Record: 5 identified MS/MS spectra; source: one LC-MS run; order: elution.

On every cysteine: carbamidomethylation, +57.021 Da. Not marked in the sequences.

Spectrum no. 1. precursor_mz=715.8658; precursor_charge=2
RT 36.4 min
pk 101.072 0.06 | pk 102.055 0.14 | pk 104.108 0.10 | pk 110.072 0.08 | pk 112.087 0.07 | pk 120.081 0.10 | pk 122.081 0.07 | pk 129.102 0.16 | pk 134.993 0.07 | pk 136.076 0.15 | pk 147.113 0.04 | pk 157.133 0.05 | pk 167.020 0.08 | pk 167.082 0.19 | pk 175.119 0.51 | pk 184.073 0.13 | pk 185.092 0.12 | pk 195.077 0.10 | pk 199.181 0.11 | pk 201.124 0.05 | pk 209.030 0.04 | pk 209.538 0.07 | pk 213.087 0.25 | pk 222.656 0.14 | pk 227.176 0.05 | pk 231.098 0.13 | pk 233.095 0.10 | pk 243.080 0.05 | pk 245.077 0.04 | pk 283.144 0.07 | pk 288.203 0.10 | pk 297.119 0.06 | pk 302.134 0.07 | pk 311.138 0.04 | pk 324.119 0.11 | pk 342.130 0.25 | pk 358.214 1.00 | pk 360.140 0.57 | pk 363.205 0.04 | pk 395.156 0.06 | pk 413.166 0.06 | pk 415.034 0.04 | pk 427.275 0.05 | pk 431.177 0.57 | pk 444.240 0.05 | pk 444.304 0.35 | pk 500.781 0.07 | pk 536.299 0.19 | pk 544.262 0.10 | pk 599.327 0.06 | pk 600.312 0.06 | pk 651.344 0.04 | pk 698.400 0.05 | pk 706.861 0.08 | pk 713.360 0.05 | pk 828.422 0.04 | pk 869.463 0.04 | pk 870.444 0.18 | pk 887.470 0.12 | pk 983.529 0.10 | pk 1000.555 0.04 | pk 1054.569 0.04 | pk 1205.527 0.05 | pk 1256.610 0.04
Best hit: (ac)-STEAIGDVGDIRR (prob. 0.99)
Fragment assignments:
pk 101.072 0.06 [unassigned] | pk 102.055 0.14 [a1] | pk 104.108 0.10 [unassigned] | pk 110.072 0.08 [unassigned] | pk 112.087 0.07 [Imm-R-NH3] | pk 120.081 0.10 [unassigned] | pk 122.081 0.07 [unassigned] | pk 129.102 0.16 [unassigned] | pk 134.993 0.07 [unassigned] | pk 136.076 0.15 [unassigned] | pk 147.113 0.04 [unassigned] | pk 157.133 0.05 [unassigned] | pk 167.020 0.08 [unassigned] | pk 167.082 0.19 [unassigned] | pk 175.119 0.51 [y1] | pk 184.073 0.13 [unassigned] | pk 185.092 0.12 [unassigned] | pk 195.077 0.10 [unassigned] | pk 199.181 0.11 [unassigned] | pk 201.124 0.05 [unassigned] | pk 209.030 0.04 [unassigned] | pk 209.538 0.07 [unassigned] | pk 213.087 0.25 [b2-H2O] | pk 222.656 0.14 [unassigned] | pk 227.176 0.05 [unassigned] | pk 231.098 0.13 [b2] | pk 233.095 0.10 [unassigned] | pk 243.080 0.05 [unassigned] | pk 245.077 0.04 [unassigned] | pk 283.144 0.07 [unassigned] | pk 288.203 0.10 [unassigned] | pk 297.119 0.06 [unassigned] | pk 302.134 0.07 [internal-TEA] | pk 311.138 0.04 [unassigned] | pk 324.119 0.11 [unassigned] | pk 342.130 0.25 [b3-H2O] | pk 358.214 1.00 [y6 2+] | pk 360.140 0.57 [b3] | pk 363.205 0.04 [unassigned] | pk 395.156 0.06 [unassigned] | pk 413.166 0.06 [b4-H2O] | pk 415.034 0.04 [unassigned] | pk 427.275 0.05 [y3-NH3] | pk 431.177 0.57 [b4] | pk 444.240 0.05 [y8 2+] | pk 444.304 0.35 [y3] | pk 500.781 0.07 [y9 2+] | pk 536.299 0.19 [y10 2+] | pk 544.262 0.10 [b5] | pk 599.327 0.06 [y5-NH3] | pk 600.312 0.06 [unassigned] | pk 651.344 0.04 [y12 2+] | pk 698.400 0.05 [y6-NH3] | pk 706.861 0.08 [p-H2O 2+] | pk 713.360 0.05 [unassigned] | pk 828.422 0.04 [unassigned] | pk 869.463 0.04 [y8-H2O] | pk 870.444 0.18 [y8-NH3] | pk 887.470 0.12 [y8] | pk 983.529 0.10 [y9-NH3] | pk 1000.555 0.04 [y9] | pk 1054.569 0.04 [y10-NH3] | pk 1205.527 0.05 [unassigned] | pk 1256.610 0.04 [b12]

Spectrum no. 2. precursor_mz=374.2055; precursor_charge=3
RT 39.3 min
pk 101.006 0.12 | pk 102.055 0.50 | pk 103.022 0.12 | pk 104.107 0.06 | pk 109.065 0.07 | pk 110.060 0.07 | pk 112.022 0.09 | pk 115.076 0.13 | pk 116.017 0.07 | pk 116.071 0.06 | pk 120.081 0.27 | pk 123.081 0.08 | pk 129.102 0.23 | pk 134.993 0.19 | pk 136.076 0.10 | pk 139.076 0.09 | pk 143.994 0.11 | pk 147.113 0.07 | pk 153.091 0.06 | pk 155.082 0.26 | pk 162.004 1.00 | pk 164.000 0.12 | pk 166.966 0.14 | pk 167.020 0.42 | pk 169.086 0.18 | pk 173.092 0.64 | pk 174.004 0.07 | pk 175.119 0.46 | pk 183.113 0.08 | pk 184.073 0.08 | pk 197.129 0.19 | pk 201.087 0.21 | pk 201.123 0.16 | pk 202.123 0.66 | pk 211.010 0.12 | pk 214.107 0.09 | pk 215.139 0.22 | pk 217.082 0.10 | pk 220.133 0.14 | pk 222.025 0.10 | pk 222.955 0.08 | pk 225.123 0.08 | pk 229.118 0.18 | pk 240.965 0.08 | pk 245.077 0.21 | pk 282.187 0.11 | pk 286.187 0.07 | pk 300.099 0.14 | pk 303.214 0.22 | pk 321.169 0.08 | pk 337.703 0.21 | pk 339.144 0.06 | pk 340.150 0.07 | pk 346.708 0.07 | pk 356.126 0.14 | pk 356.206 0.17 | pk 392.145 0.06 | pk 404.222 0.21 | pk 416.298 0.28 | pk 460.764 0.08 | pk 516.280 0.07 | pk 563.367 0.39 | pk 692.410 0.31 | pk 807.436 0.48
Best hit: AELDEFLKR (prob. 0.99)
Fragment assignments:
pk 101.006 0.12 [unassigned] | pk 102.055 0.50 [Imm-E] | pk 103.022 0.12 [unassigned] | pk 104.107 0.06 [unassigned] | pk 109.065 0.07 [unassigned] | pk 110.060 0.07 [unassigned] | pk 112.022 0.09 [unassigned] | pk 115.076 0.13 [unassigned] | pk 116.017 0.07 [unassigned] | pk 116.071 0.06 [unassigned] | pk 120.081 0.27 [Imm-F] | pk 123.081 0.08 [unassigned] | pk 129.102 0.23 [unassigned] | pk 134.993 0.19 [unassigned] | pk 136.076 0.10 [unassigned] | pk 139.076 0.09 [unassigned] | pk 143.994 0.11 [unassigned] | pk 147.113 0.07 [unassigned] | pk 153.091 0.06 [unassigned] | pk 155.082 0.26 [unassigned] | pk 162.004 1.00 [unassigned] | pk 164.000 0.12 [unassigned] | pk 166.966 0.14 [unassigned] | pk 167.020 0.42 [unassigned] | pk 169.086 0.18 [unassigned] | pk 173.092 0.64 [a2] | pk 174.004 0.07 [unassigned] | pk 175.119 0.46 [y1] | pk 183.113 0.08 [unassigned] | pk 184.073 0.08 [unassigned] | pk 197.129 0.19 [unassigned] | pk 201.087 0.21 [b2] | pk 201.123 0.16 [unassigned] | pk 202.123 0.66 [unassigned] | pk 211.010 0.12 [unassigned] | pk 214.107 0.09 [unassigned] | pk 215.139 0.22 [unassigned] | pk 217.082 0.10 [unassigned] | pk 220.133 0.14 [unassigned] | pk 222.025 0.10 [unassigned] | pk 222.955 0.08 [unassigned] | pk 225.123 0.08 [unassigned] | pk 229.118 0.18 [unassigned] | pk 240.965 0.08 [unassigned] | pk 245.077 0.21 [unassigned] | pk 282.187 0.11 [y4 2+] | pk 286.187 0.07 [y2-NH3] | pk 300.099 0.14 [unassigned] | pk 303.214 0.22 [y2] | pk 321.169 0.08 [unassigned] | pk 337.703 0.21 [y5-H2O 2+] | pk 339.144 0.06 [unassigned] | pk 340.150 0.07 [unassigned] | pk 346.708 0.07 [y5 2+] | pk 356.126 0.14 [unassigned] | pk 356.206 0.17 [unassigned] | pk 392.145 0.06 [internal-DEF] | pk 404.222 0.21 [y6 2+] | pk 416.298 0.28 [y3] | pk 460.764 0.08 [y7 2+] | pk 516.280 0.07 [y8-H2O 2+] | pk 563.367 0.39 [y4] | pk 692.410 0.31 [y5] | pk 807.436 0.48 [y6]

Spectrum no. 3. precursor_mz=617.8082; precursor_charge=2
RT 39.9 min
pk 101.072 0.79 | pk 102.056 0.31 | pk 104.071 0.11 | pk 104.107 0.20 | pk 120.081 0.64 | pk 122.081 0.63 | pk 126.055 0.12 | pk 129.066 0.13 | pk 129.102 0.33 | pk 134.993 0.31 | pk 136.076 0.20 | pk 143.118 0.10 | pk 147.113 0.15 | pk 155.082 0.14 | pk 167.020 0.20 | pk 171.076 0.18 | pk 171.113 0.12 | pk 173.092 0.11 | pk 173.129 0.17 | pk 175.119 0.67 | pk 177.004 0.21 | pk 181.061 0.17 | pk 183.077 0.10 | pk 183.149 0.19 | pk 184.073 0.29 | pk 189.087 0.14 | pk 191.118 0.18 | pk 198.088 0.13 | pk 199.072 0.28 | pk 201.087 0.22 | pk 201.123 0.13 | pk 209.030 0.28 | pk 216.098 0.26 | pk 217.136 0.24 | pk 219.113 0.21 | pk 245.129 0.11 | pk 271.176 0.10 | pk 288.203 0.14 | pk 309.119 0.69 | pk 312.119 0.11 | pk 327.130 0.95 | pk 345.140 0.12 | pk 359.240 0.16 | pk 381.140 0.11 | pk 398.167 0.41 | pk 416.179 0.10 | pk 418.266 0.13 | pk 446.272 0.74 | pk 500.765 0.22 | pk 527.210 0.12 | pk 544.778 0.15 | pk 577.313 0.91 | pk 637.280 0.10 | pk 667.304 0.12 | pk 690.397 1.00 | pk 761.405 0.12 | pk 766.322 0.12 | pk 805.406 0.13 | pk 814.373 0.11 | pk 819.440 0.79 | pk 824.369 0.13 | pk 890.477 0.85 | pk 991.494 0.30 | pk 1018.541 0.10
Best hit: ESQAELMSALR (prob. 0.99)
Fragment assignments:
pk 101.072 0.79 [Imm-Q] | pk 102.056 0.31 [a1] | pk 104.071 0.11 [unassigned] | pk 104.107 0.20 [unassigned] | pk 120.081 0.64 [unassigned] | pk 122.081 0.63 [unassigned] | pk 126.055 0.12 [unassigned] | pk 129.066 0.13 [unassigned] | pk 129.102 0.33 [unassigned] | pk 134.993 0.31 [unassigned] | pk 136.076 0.20 [unassigned] | pk 143.118 0.10 [unassigned] | pk 147.113 0.15 [unassigned] | pk 155.082 0.14 [unassigned] | pk 167.020 0.20 [unassigned] | pk 171.076 0.18 [unassigned] | pk 171.113 0.12 [unassigned] | pk 173.092 0.11 [internal-AE-CO] | pk 173.129 0.17 [unassigned] | pk 175.119 0.67 [y1] | pk 177.004 0.21 [unassigned] | pk 181.061 0.17 [unassigned] | pk 183.077 0.10 [internal-AE-H2O] | pk 183.149 0.19 [unassigned] | pk 184.073 0.29 [unassigned] | pk 189.087 0.14 [a2] | pk 191.118 0.18 [unassigned] | pk 198.088 0.13 [internal-SQ-H2O] | pk 199.072 0.28 [b2-H2O] | pk 201.087 0.22 [internal-AE] | pk 201.123 0.13 [unassigned] | pk 209.030 0.28 [unassigned] | pk 216.098 0.26 [internal-SQ] | pk 217.136 0.24 [unassigned] | pk 219.113 0.21 [unassigned] | pk 245.129 0.11 [unassigned] | pk 271.176 0.10 [y2-NH3] | pk 288.203 0.14 [y2] | pk 309.119 0.69 [unassigned] | pk 312.119 0.11 [unassigned] | pk 327.130 0.95 [b3-H2O] | pk 345.140 0.12 [b3] | pk 359.240 0.16 [y3] | pk 381.140 0.11 [unassigned] | pk 398.167 0.41 [b4-H2O] | pk 416.179 0.10 [b4] | pk 418.266 0.13 [unassigned] | pk 446.272 0.74 [y4] | pk 500.765 0.22 [y9-H2O 2+] | pk 527.210 0.12 [b5-H2O] | pk 544.778 0.15 [y10-NH3 2+] | pk 577.313 0.91 [y5] | pk 637.280 0.10 [unassigned] | pk 667.304 0.12 [unassigned] | pk 690.397 1.00 [y6] | pk 761.405 0.12 [unassigned] | pk 766.322 0.12 [unassigned] | pk 805.406 0.13 [unassigned] | pk 814.373 0.11 [unassigned] | pk 819.440 0.79 [y7] | pk 824.369 0.13 [unassigned] | pk 890.477 0.85 [y8] | pk 991.494 0.30 [unassigned] | pk 1018.541 0.10 [y9]

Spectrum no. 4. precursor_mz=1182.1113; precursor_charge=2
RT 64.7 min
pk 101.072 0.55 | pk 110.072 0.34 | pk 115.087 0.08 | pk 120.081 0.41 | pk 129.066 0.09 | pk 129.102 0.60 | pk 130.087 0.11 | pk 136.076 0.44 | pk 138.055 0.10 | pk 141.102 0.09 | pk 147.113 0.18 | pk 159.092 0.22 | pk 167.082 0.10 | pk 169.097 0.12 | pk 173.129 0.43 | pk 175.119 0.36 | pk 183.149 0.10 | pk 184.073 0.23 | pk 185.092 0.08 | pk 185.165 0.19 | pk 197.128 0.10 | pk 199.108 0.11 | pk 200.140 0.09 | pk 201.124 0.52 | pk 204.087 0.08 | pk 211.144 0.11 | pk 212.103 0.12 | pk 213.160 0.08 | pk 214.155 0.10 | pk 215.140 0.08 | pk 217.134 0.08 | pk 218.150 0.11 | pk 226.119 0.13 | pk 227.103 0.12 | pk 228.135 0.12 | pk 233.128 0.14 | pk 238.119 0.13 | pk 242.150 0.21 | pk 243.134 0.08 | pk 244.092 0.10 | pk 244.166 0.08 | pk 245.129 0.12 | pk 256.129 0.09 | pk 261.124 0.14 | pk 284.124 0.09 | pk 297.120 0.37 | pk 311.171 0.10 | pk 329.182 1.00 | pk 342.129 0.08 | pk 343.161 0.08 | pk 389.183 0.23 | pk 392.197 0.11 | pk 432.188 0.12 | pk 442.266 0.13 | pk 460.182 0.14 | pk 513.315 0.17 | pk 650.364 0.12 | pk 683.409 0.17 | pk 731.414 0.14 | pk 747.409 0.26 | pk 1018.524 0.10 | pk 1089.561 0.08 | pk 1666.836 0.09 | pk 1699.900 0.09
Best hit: SIQLPSAPFFWAGVDPLM(ox)TAAK (prob. 0.90)
Fragment assignments:
pk 101.072 0.55 [Imm-Q] | pk 110.072 0.34 [unassigned] | pk 115.087 0.08 [unassigned] | pk 120.081 0.41 [Imm-F] | pk 129.066 0.09 [unassigned] | pk 129.102 0.60 [y1-H2O] | pk 130.087 0.11 [y1-NH3] | pk 136.076 0.44 [unassigned] | pk 138.055 0.10 [unassigned] | pk 141.102 0.09 [unassigned] | pk 147.113 0.18 [y1] | pk 159.092 0.22 [Imm-W] | pk 167.082 0.10 [unassigned] | pk 169.097 0.12 [unassigned] | pk 173.129 0.43 [a2] | pk 175.119 0.36 [unassigned] | pk 183.149 0.10 [unassigned] | pk 184.073 0.23 [unassigned] | pk 185.092 0.08 [unassigned] | pk 185.165 0.19 [unassigned] | pk 197.128 0.10 [unassigned] | pk 199.108 0.11 [unassigned] | pk 200.140 0.09 [y2-H2O] | pk 201.124 0.52 [b2] | pk 204.087 0.08 [unassigned] | pk 211.144 0.11 [unassigned] | pk 212.103 0.12 [unassigned] | pk 213.160 0.08 [unassigned] | pk 214.155 0.10 [unassigned] | pk 215.140 0.08 [unassigned] | pk 217.134 0.08 [unassigned] | pk 218.150 0.11 [y2] | pk 226.119 0.13 [unassigned] | pk 227.103 0.12 [unassigned] | pk 228.135 0.12 [internal-AGV] | pk 233.128 0.14 [unassigned] | pk 238.119 0.13 [internal-PSA-H2O] | pk 242.150 0.21 [unassigned] | pk 243.134 0.08 [unassigned] | pk 244.092 0.10 [unassigned] | pk 244.166 0.08 [unassigned] | pk 245.129 0.12 [unassigned] | pk 256.129 0.09 [internal-PSA] | pk 261.124 0.14 [unassigned] | pk 284.124 0.09 [unassigned] | pk 297.120 0.37 [unassigned] | pk 311.171 0.10 [b3-H2O] | pk 329.182 1.00 [b3] | pk 342.129 0.08 [unassigned] | pk 343.161 0.08 [internal-AGVD] | pk 389.183 0.23 [unassigned] | pk 392.197 0.11 [internal-PFF] | pk 432.188 0.12 [unassigned] | pk 442.266 0.13 [b4] | pk 460.182 0.14 [unassigned] | pk 513.315 0.17 [unassigned] | pk 650.364 0.12 [unassigned] | pk 683.409 0.17 [y7-CH4SO] | pk 731.414 0.14 [unassigned] | pk 747.409 0.26 [y7] | pk 1018.524 0.10 [y10] | pk 1089.561 0.08 [y11] | pk 1666.836 0.09 [y15] | pk 1699.900 0.09 [unassigned]

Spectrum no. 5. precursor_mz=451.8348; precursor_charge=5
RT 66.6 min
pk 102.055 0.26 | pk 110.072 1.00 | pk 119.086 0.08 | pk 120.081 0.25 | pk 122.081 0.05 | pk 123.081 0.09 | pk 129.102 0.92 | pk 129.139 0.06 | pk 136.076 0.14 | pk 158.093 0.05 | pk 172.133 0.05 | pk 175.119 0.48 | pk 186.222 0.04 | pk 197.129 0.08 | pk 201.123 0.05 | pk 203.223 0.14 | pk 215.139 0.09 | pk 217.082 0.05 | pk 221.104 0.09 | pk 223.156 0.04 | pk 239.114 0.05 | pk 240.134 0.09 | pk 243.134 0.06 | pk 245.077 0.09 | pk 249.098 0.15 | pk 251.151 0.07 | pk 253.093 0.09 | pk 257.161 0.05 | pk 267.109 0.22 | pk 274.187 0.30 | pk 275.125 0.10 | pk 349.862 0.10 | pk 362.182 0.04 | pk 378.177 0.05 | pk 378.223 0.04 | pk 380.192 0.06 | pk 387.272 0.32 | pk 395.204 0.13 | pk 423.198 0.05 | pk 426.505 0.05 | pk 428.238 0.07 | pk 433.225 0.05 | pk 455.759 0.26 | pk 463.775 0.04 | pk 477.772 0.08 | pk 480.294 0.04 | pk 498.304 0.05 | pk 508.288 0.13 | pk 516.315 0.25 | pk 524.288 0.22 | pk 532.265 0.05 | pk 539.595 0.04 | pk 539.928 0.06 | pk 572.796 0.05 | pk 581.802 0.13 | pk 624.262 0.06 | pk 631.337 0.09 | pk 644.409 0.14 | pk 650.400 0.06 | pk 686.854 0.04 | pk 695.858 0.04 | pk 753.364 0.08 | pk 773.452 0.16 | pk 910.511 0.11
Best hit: LKEHLEDEVDHHEKEIVR (prob. 0.98)
Fragment assignments:
pk 102.055 0.26 [Imm-E] | pk 110.072 1.00 [Imm-H] | pk 119.086 0.08 [unassigned] | pk 120.081 0.25 [unassigned] | pk 122.081 0.05 [unassigned] | pk 123.081 0.09 [unassigned] | pk 129.102 0.92 [unassigned] | pk 129.139 0.06 [unassigned] | pk 136.076 0.14 [unassigned] | pk 158.093 0.05 [y1-NH3] | pk 172.133 0.05 [unassigned] | pk 175.119 0.48 [y1] | pk 186.222 0.04 [unassigned] | pk 197.129 0.08 [unassigned] | pk 201.123 0.05 [unassigned] | pk 203.223 0.14 [unassigned] | pk 215.139 0.09 [internal-LE-CO] | pk 217.082 0.05 [internal-ED-CO] | pk 221.104 0.09 [unassigned] | pk 223.156 0.04 [internal-HL-CO] | pk 239.114 0.05 [internal-EH-CO] | pk 240.134 0.09 [unassigned] | pk 243.134 0.06 [internal-LE] | pk 245.077 0.09 [internal-ED] | pk 249.098 0.15 [internal-EH-H2O] | pk 251.151 0.07 [internal-HL] | pk 253.093 0.09 [internal-DH] | pk 257.161 0.05 [y2-NH3] | pk 267.109 0.22 [internal-EH] | pk 274.187 0.30 [y2] | pk 275.125 0.10 [internal-HH] | pk 349.862 0.10 [y8 3+] | pk 362.182 0.04 [internal-EHL-H2O] | pk 378.177 0.05 [unassigned] | pk 378.223 0.04 [y6-H2O 2+] | pk 380.192 0.06 [internal-EHL] | pk 387.272 0.32 [y3] | pk 395.204 0.13 [internal-KEH] | pk 423.198 0.05 [unassigned] | pk 426.505 0.05 [unassigned] | pk 428.238 0.07 [unassigned] | pk 433.225 0.05 [b7 2+] | pk 455.759 0.26 [y7 2+] | pk 463.775 0.04 [unassigned] | pk 477.772 0.08 [unassigned] | pk 480.294 0.04 [a4] | pk 498.304 0.05 [y4-H2O] | pk 508.288 0.13 [b4] | pk 516.315 0.25 [y4] | pk 524.288 0.22 [y8 2+] | pk 532.265 0.05 [internal-HHEK] | pk 539.595 0.04 [unassigned] | pk 539.928 0.06 [unassigned] | pk 572.796 0.05 [y9-H2O 2+] | pk 581.802 0.13 [y9 2+] | pk 624.262 0.06 [unassigned] | pk 631.337 0.09 [y10 2+] | pk 644.409 0.14 [y5] | pk 650.400 0.06 [unassigned] | pk 686.854 0.04 [y11-H2O 2+] | pk 695.858 0.04 [y11 2+] | pk 753.364 0.08 [y12 2+] | pk 773.452 0.16 [y6] | pk 910.511 0.11 [y7]

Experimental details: Sampled organism(s): Macrostomum lignano. Experimental condition: strain: DV1. Digestion of the proteins employed trypsin. Fragment spectra were generated by HCD and measured on Q Exactive.